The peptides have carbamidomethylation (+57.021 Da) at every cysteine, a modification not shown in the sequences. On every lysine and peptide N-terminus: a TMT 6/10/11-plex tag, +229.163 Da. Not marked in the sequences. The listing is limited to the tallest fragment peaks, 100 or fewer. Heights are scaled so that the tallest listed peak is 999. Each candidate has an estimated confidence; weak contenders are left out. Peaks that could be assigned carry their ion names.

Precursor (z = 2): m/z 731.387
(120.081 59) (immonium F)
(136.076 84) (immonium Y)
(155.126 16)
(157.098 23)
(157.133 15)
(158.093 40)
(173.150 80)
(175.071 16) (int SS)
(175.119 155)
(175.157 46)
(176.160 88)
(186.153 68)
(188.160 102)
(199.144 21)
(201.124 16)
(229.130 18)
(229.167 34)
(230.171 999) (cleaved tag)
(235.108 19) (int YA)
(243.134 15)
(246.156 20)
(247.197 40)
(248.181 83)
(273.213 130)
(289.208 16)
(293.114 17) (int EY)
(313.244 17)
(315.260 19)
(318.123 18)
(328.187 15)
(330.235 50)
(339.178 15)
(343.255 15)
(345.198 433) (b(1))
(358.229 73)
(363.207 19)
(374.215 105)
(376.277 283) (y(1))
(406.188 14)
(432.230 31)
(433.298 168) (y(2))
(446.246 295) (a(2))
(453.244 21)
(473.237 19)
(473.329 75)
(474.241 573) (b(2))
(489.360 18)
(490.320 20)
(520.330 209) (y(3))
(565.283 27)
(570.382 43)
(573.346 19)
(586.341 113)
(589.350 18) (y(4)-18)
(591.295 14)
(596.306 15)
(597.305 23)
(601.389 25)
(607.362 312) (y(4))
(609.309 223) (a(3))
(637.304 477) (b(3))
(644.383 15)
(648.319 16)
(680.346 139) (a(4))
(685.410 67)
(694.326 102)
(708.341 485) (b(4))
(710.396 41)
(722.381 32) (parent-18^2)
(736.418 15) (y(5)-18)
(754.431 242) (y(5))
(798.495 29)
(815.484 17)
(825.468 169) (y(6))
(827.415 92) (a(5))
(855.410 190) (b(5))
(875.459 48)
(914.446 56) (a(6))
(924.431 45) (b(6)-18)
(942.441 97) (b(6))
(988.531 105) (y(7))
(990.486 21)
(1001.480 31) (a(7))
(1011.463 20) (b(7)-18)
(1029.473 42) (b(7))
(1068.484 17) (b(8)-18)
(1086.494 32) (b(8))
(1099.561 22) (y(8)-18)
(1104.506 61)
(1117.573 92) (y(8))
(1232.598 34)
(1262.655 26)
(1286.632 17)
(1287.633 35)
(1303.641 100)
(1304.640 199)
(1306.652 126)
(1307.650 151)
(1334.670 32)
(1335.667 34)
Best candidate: DEYAFSSGK, probability 99%
Modified residues: only the fixed ones
Chemical formula: C60[13C]8H102N12[15N]2O21
Monoisotopic mass: 1460.7553 Da
Matched intensity: 67%
Backbone bonds with an ion: 8 of 8
Stretches of unproven order: none

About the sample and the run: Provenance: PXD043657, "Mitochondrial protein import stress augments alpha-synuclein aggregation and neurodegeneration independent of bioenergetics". Material from Mus musculus was analysed. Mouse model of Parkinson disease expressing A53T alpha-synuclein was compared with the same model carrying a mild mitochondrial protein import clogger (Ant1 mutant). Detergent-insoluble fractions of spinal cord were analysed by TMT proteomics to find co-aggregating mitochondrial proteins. Sample details: material: spinal cord, Triton X-100 insoluble fraction; extract: 0.5% Triton X-100 insoluble fraction. Digestion enzyme: trypsin. Source instrument: Orbitrap Fusion Lumos.